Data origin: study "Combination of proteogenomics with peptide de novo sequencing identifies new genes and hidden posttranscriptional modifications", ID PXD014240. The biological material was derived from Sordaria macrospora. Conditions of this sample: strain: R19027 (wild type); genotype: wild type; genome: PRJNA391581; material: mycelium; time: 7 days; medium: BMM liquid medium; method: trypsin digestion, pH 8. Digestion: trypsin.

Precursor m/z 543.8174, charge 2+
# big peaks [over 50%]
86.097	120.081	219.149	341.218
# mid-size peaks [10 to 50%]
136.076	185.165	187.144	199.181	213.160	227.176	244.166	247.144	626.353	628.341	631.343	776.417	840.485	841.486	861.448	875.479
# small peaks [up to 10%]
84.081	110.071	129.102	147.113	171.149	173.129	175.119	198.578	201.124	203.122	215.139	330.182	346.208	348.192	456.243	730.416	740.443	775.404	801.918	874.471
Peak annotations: 147.113 y1; 244.166 y2; 341.218 y3; 456.243 y4; 626.353 y6; 840.485 y8; 247.144 b2; 348.192 b3; 129.102 y1-18; 330.182 b3-18; 219.149 a2; 173.129 internal-VT-28; 187.144 internal-TL-28; 201.124 internal-VT; 215.139 internal-TL; 84.081 imm(K-17); 86.097 imm(L/I); 120.081 imm(F)
Candidate: FVTLGIDPPK [0.90]
Elemental formula: C52H83N11O14; Precursor mass error: +7.5 ppm; Intensity explained: 62%; Bond coverage: 7 of 9; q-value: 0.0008; Taxon: Sordaria macrospora; Neutral mass: 1085.620 Da; Order not shown by the fragments: F1-V2, G5-I6